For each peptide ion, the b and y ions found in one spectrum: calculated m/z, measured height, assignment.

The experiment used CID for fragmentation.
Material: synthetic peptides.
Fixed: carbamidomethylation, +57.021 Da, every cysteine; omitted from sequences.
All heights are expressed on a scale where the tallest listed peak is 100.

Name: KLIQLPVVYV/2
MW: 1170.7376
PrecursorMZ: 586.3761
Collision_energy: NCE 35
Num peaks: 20
242.186 1 b2
281.150 46 y2
347.237 1 b6^2
355.270 9 b3
380.218 6 y3
396.771 1 b7^2
446.305 7 b8^2
479.286 1 y4
483.329 7 b4
527.837 100 b9^2
576.339 19 y5
596.413 19 b5
689.423 6 y6
693.466 1 b6
792.534 18 b7
817.482 3 y7
891.603 86 b8
930.566 1 y8
1043.650 1 y9
1054.666 10 b9

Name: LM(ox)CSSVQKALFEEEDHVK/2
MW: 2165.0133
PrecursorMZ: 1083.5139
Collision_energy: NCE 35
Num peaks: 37
383.240 13 y3
498.267 7 y4
508.189 5 b4
511.244 2 b9^2
573.277 3 y9^2
595.221 5 b5
627.310 4 y5
672.843 3 y11^2
694.290 15 b6
705.841 9 b12^2
736.873 8 y12^2
756.352 22 y6
770.363 4 b13^2
822.348 16 b7
834.884 13 b14^2
873.439 11 y15^2
885.395 22 y7
892.398 3 b15^2
953.454 36 y16^2
960.927 58 b16^2
1010.461 100 b17^2
1021.481 43 b9
1026.972 26 y17^2
1032.463 32 y8
1134.565 11 b10
1145.547 45 y9
1216.584 31 y10
1281.633 9 b11
1410.676 11 b12
1472.738 17 y12
1539.718 11 b13
1571.806 2 y13
1658.838 10 y14
1668.761 3 b14
1745.870 4 y15
1783.788 39 b15
1905.901 8 y16

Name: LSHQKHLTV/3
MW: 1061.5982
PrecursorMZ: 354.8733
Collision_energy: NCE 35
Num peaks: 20
110.071 3 imm. H
118.086 10 y1
201.123 10 b2
219.134 7 y2
235.142 3 y4^2
299.190 1 y5^2
332.218 5 y3
338.182 8 b3
363.219 1 y6^2
366.201 3 b6^2
422.743 19 b7^2
431.748 40 y7^2
466.241 19 b4
469.277 2 y4
473.267 88 b8^2
475.264 100 y8^2
594.336 1 b5
597.372 1 y5
725.430 2 y6
731.395 1 b6

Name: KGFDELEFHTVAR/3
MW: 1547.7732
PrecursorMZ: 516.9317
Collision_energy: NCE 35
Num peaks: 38
167.100 1 b3^2
173.116 1 y3^2
175.119 2 y1
186.124 1 b2
224.613 1 b4^2
246.156 3 y2
289.134 1 b5^2
292.169 12 y5^2
333.192 1 b3
345.224 10 y3
345.676 10 b6^2
365.703 24 y6^2
410.198 1 b7^2
430.225 3 y7^2
446.272 45 y4
448.219 8 b4
483.732 1 b8^2
486.767 16 y8^2
551.288 15 y9^2
552.261 11 b9^2
577.262 5 b5
583.331 16 y5
602.785 7 b10^2
608.801 9 y10^2
652.320 2 b11^2
682.336 14 y11^2
687.838 2 b12^2
690.346 5 b6
710.846 100 y12^2
730.399 10 y6
819.388 26 b7
859.442 6 y7
966.457 11 b8
972.526 2 y8
1101.569 1 y9
1103.516 1 b9
1204.563 1 b10
1216.596 1 y10

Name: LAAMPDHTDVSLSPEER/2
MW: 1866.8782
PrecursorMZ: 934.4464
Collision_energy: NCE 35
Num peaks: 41
304.162 5 y2
387.206 4 b4
419.200 1 b8^2
433.204 2 y3
476.713 1 b9^2
484.259 2 b5
516.254 1 y9^2
526.247 2 b10^2
530.257 25 y4
569.763 2 b11^2
599.286 5 b6
617.289 30 y5
626.306 8 b12^2
635.307 14 y11^2
669.822 1 b13^2
718.348 3 b14^2
730.373 10 y6
736.345 9 b7
741.347 64 y13^2
806.867 35 y14^2
817.405 42 y7
837.392 10 b8
842.386 23 y15^2
847.391 5 b16^2
877.904 13 y16^2
916.473 100 y8
952.419 17 b9
1031.500 15 y9
1051.488 14 b10
1132.548 25 y10
1138.520 4 b11
1251.604 17 b12
1269.607 18 y11
1338.636 14 b13
1384.634 6 y12
1481.687 52 y13
1564.731 5 b15
1612.727 2 y14
1683.764 1 y15
1693.774 6 b16
1754.801 1 y16

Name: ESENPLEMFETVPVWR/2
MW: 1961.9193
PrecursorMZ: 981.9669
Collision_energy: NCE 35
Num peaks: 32
346.124 1 b3
361.198 3 y2
460.167 2 b4
460.267 2 y3
517.277 1 y8^2
557.220 100 b5
557.319 100 y4
647.318 1 y10^2
656.388 13 y5
670.304 2 b6
752.387 4 y12^2
757.436 12 y6
799.347 6 b7
809.408 2 y13^2
873.930 1 y14^2
886.478 14 y7
917.446 1 y15^2
930.387 7 b8
1033.547 16 y8
1077.456 6 b9
1164.587 18 y9
1206.498 5 b10
1293.630 6 y10
1307.546 4 b11
1406.614 20 b12
1406.714 20 y11
1503.667 8 b13
1503.766 8 y12
1602.736 1 b14
1617.809 1 y13
1746.852 1 y14
1788.815 1 b15

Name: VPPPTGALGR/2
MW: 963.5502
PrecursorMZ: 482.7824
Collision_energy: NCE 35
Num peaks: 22
175.119 1 y1
197.128 22 b2
232.140 1 y2
237.145 1 y5^2
287.669 1 y6^2
294.181 3 b3
336.195 2 y7^2
345.224 1 y3
384.722 95 y8^2
391.234 1 b4
416.262 1 y4
433.248 91 y9^2
473.283 26 y5
492.282 1 b5
549.303 1 b6
574.331 1 y6
620.340 1 b7
671.383 9 y7
733.424 2 b8
768.436 100 y8
790.446 1 b9
865.489 1 y9

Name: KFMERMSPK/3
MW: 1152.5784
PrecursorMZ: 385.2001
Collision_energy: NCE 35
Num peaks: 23
147.113 2 y1
166.102 1 y3^2
204.109 1 b3^2
244.166 3 y2
268.630 1 b4^2
276.171 1 b2
309.673 6 y5^2
331.198 1 y3
346.681 1 b5^2
374.195 19 y6^2
407.211 1 b3
439.715 34 y7^2
455.717 5 b7^2
462.238 1 y4
504.244 6 b8^2
513.249 100 y8^2
536.254 1 b4
618.339 1 y5
692.355 1 b5
747.382 1 y6
823.395 1 b6
878.422 1 y7
910.427 1 b7

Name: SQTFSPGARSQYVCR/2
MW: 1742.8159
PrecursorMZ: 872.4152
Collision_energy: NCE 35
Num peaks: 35
317.146 11 b3
335.150 8 y2
434.218 12 y3
464.214 4 b4
510.249 1 b10^2
520.259 4 y8^2
548.769 2 y9^2
551.246 6 b5
574.278 2 b11^2
597.281 100 y4
597.296 100 y10^2
640.812 31 y11^2
648.299 2 b6
655.810 2 b12^2
705.320 5 b7
705.344 5 b13^2
714.346 37 y12^2
725.340 21 y5
764.870 31 y13^2
776.357 5 b8
785.359 2 b14^2
812.372 77 y6
932.458 34 b9
968.473 3 y7
1019.490 11 b10
1039.510 3 y8
1096.532 4 y9
1147.549 28 b11
1193.584 13 y10
1280.616 5 y11
1310.612 23 b12
1409.681 49 b13
1427.685 3 y12
1528.733 2 y13
1569.711 44 b14

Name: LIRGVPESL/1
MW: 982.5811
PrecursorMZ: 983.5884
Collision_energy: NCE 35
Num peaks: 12
348.177 1 y3
383.277 14 b3
440.298 3 b4
445.229 15 y4
539.366 13 b5
544.298 2 y5
601.319 1 y6
636.419 3 b6
757.420 5 y7
765.462 60 b7
852.494 13 b8
870.504 100 y8

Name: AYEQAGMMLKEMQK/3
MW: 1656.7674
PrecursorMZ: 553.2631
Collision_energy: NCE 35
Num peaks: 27
235.108 8 b2
275.171 1 y2
332.178 1 y5^2
364.150 2 b3
406.212 1 y3
454.241 2 y7^2
492.209 2 b4
535.254 3 y4
548.272 2 y9^2
562.267 1 b10^2
563.246 1 b5
583.790 10 y10^2
620.267 1 b6
626.789 1 b11^2
647.819 20 y11^2
663.349 1 y5
712.341 100 y12^2
751.308 1 b7
756.338 1 b13^2
776.433 1 y6
793.872 6 y13^2
882.348 1 b8
907.474 1 y7
995.432 1 b9
1095.536 1 y9
1166.573 1 y10
1383.611 1 b12